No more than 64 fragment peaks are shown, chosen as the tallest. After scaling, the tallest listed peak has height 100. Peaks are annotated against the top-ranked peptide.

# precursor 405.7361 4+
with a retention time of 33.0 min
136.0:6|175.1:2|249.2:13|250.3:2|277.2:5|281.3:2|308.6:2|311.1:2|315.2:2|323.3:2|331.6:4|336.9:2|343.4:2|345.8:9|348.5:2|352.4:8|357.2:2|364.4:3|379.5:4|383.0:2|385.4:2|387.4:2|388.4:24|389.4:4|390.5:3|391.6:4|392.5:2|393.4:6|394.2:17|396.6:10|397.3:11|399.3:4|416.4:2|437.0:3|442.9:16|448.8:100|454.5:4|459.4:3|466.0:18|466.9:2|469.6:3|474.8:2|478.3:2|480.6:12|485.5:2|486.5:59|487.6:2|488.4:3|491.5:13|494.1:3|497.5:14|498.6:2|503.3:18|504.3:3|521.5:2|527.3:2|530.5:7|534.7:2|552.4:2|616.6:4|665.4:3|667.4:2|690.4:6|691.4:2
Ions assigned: 503.3 [y4], 616.6 [y5], 352.4 [y6++], 466.0 [y8++], 530.5 [y9++], 448.8 [y11+++], 486.5 [y12+++], 277.2 [b2], 690.4 [b5], 345.8 [b5++], 249.2 [a2], 504.3 [y4 isotope], 691.4 [b5 isotope]
Suggested sequence: YLRQELNSISLKR (prob. 0.99)
Modified residues: none
Chemical formula: C71H122N22O21
Monoisotopic mass: 1618.9155 Da
Precursor error: -0.1 ppm
Bond coverage: 7 of 12
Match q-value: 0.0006
Order not shown by the fragments: R3-Q4, L6-N7, S10-R13

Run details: Proteins were cut into peptides with trypsin. The fragmentation method was CID, and the measurements were made on LTQ Orbitrap Velos. Low-resolution MS/MS; allow 0.5 m/z on fragment masses.